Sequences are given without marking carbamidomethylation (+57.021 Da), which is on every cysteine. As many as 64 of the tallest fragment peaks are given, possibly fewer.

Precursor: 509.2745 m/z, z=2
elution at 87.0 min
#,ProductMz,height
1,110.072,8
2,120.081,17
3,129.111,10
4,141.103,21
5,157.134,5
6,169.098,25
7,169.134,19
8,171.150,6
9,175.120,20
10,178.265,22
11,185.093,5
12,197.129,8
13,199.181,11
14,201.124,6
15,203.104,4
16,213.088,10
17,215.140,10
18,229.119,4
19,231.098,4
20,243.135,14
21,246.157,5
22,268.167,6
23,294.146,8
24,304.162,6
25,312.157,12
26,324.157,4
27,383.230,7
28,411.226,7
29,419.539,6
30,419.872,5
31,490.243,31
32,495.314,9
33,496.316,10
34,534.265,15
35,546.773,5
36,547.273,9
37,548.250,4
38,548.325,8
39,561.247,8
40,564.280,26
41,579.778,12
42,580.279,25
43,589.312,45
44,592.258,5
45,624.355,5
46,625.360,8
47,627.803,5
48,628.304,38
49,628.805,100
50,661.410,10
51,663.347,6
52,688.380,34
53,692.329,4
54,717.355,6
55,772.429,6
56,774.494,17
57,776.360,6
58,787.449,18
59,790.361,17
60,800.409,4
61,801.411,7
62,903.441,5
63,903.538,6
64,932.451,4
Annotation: 175.120 = y1 +R | 304.162 = y2 +E | 490.243 = y3 +W | 589.312 = y4 +V | 688.380 = y5 +V | 787.449 = y6 +V | 231.098 = b2 +ET | 213.088 = b2-H2O | 312.157 = b3-H2O | 411.226 = b4-H2O | 203.104 = a2
Potential peptides:
1. ETVVVWER: 99%
Chemical formula: C46H72N12O14
Precursor mass error: +5.3 ppm
Matched intensity: 24%
Order taken from the database: E1-T2
Probable second peptide in the scan: APVPPEMHVPERY, charge 3, m/z 507.92; its peaks: 169.098 = b2 | 268.167 = b3 | 564.280 = y4 | 663.347 = y5 | 800.409 = y6

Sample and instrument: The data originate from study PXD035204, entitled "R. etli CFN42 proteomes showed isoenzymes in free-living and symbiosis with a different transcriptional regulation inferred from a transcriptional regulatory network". This one is from Rhizobium etli CFN 42. Experimental condition: strain: CFN42; material: bacteroids from root nodules; setting: symbiosis with Phaseolus vulgaris; time: 18 days post-inoculation. Peptides were produced with trypsin as the protease. MS/MS on LTQ, fragmentation by HCD.